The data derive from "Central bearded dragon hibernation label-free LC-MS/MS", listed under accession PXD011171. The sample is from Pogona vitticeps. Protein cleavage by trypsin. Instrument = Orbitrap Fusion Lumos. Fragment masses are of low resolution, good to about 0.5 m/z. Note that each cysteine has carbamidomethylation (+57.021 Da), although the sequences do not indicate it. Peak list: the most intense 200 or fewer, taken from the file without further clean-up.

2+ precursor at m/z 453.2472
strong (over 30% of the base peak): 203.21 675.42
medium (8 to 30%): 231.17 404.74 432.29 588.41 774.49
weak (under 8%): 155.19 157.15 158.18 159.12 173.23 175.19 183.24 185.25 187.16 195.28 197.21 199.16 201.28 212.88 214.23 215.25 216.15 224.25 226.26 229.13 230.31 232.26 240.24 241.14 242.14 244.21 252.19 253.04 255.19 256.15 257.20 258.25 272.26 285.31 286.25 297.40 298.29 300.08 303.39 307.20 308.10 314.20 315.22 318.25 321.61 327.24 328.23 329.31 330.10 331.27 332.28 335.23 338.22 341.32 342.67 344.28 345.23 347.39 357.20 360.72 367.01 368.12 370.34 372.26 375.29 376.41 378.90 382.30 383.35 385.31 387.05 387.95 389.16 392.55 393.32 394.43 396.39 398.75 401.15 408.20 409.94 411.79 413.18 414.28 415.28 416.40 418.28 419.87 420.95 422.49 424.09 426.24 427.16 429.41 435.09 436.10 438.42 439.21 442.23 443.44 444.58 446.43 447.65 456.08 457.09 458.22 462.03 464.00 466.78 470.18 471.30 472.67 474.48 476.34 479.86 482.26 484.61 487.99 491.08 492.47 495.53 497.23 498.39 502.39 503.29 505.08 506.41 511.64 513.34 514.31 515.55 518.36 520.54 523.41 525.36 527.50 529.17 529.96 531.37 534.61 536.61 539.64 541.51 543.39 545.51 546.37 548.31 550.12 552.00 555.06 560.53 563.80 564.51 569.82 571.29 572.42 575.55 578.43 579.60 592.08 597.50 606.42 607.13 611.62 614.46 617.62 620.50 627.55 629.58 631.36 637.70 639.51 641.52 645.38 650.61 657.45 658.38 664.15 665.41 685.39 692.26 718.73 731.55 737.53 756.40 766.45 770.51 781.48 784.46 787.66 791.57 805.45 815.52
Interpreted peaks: y3 331.27, y4 432.29, y5 531.37, y6 588.41, y7 675.42, y8 774.49, b2 231.17, b4 375.29, y1-NH3 158.18, y7-H2O 657.45, a2 203.21, b4 iso1 376.41, y7-H2O iso1 658.38
ID: MVSGVTVGR - 99%
Elemental formula: C37H68N12O12S
Monoisotopic mass: 904.4800 Da
Mass error: -0.2 ppm
Share of listed intensity explained: 52%
Cleavages seen: 6 of 8
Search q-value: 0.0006
Taxon: Pogona vitticeps
Precursor neutral mass: 904.480 Da
Order not fixed by the main ion series: V7-R9